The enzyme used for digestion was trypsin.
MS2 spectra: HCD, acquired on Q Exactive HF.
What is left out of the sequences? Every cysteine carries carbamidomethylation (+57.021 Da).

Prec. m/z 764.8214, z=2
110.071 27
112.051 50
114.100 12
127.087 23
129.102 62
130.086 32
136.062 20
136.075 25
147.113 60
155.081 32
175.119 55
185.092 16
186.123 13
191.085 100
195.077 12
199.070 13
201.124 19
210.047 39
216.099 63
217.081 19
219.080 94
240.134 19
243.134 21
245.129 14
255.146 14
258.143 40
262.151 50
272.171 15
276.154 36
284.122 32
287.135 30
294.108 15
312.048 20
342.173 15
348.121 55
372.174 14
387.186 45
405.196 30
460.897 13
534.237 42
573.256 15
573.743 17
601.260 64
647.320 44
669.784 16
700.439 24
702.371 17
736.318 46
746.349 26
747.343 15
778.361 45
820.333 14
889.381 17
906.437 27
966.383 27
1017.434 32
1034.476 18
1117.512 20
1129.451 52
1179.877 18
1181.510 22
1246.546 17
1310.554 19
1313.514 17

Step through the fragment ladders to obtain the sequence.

Given a precursor m/z of 764.8214 and a charge of 2+, the neutral mass equals 1527.628 Da.

y ions in order from the C-terminus, measured from water plus a proton (19.018):
y1 147.113: +128.095 = K
y2 276.154: +129.041 = E
y3 405.196: +129.042 = E
y4 534.237: +129.041 = E
y5 647.320: +113.083 = L/I
y6 778.361: +131.041 = M
y8 1034.476: +256.115 = tentatively Q + Q
y9 1181.510: +147.034 = M(+15.99)
y10 1310.554: +129.044 = E
What remains between the final y ion and the whole peptide (MH+)? 218.08 = a gap, perhaps A + M(+15.99), or M + S

b ladder (N-terminus first), start = proton (1.007):
b2 219.080: +218.073 = a gap, perhaps A + M(+15.99), or M + S
b3 348.121: +129.041 = E

These singly charged ions give only part of the sequence: (218.073 Da)EM[Oxidation](256.115 Da)MLEEEK. Mass does not tell L from I, so L stands for either.

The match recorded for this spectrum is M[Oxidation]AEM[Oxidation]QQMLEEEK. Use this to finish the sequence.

The gap of 218.073 is M[Oxidation]A, calculated 218.073.
The gap of 256.115 is QQ, calculated 256.117.
The peptide's calculated mass is 1527.626 Da.

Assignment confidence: secure
Peak assignments: 147.113: y1, 276.154: y2, 405.196: y3, 534.237: y4, 647.320: y5, 778.361: y6, 1034.476: y8, 1181.510: y9, 1310.554: y10, 219.080: b2, 348.121: b3, 129.102: y1-H2O, 130.086: y1-NH3, 258.143: y2-H2O, 387.186: y3-H2O, 1117.512: y9-CH4SO, 155.081: b2-CH4SO, 284.122: b3-CH4SO, 191.085: a2, 372.174: int(LEE)